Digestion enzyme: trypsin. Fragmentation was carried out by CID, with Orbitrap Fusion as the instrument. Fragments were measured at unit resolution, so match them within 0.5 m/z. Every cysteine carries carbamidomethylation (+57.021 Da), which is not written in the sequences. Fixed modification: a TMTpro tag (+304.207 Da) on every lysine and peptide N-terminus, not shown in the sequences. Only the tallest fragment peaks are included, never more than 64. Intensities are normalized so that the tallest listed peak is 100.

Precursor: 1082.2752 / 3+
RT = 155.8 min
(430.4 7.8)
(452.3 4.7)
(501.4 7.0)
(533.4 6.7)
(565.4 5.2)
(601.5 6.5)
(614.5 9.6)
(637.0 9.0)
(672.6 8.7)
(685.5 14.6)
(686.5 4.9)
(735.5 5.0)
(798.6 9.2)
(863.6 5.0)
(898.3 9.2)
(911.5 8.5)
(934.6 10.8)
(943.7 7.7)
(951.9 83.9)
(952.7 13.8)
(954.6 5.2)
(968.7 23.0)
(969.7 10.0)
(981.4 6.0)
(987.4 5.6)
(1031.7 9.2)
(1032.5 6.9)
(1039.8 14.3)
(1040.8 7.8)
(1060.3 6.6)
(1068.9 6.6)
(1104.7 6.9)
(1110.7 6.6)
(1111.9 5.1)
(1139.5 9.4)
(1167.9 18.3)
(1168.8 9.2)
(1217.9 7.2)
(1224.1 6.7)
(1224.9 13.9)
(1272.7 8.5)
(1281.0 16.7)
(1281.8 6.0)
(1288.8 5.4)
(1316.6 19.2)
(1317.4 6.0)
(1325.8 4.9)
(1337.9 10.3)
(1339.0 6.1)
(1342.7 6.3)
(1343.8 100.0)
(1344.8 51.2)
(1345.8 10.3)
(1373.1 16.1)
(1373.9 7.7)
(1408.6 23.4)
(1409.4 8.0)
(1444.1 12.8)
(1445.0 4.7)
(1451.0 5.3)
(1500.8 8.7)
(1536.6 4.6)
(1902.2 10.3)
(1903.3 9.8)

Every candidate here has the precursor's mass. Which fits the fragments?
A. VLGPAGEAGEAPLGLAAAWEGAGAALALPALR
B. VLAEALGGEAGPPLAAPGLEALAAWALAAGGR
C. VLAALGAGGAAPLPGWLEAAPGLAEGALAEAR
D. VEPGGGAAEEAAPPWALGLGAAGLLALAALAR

Choice D, VEPGGGAAEEAAPPWALGLGAAGLLALAALAR.

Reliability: very strong
Ions assigned: 1343.8: b12; 951.9: y20++; 1344.8: b12 M+1; 1408.6: b28++; 968.7: y10; 1316.6: b26++; 1167.9: y13 or b23++; 1281.0: y14 or b25++; 1373.1: b27++; 685.5: y7; 1039.8: y11 or b19++; 1444.1: b29++; 1337.9: y15; 1902.2: y20; 969.7: y10 M+1; 1903.3: y20 M+1; 614.5: y6; 1139.5: b22++; 798.6: y8; 898.3: b16++; 637.0: b11++; 1500.8: b30++; 672.6: b12++; 1272.7: b11; 430.4: y4; 943.7: b8; 501.4: y5; 533.4: b2; 1110.7: y12; 1339.0: y15 M+1; 987.4: y21++; 1451.0: y16; 954.6: b17++; 1111.9: y12 M+1; 686.5: y7 M+1; 1325.8: b12-H2O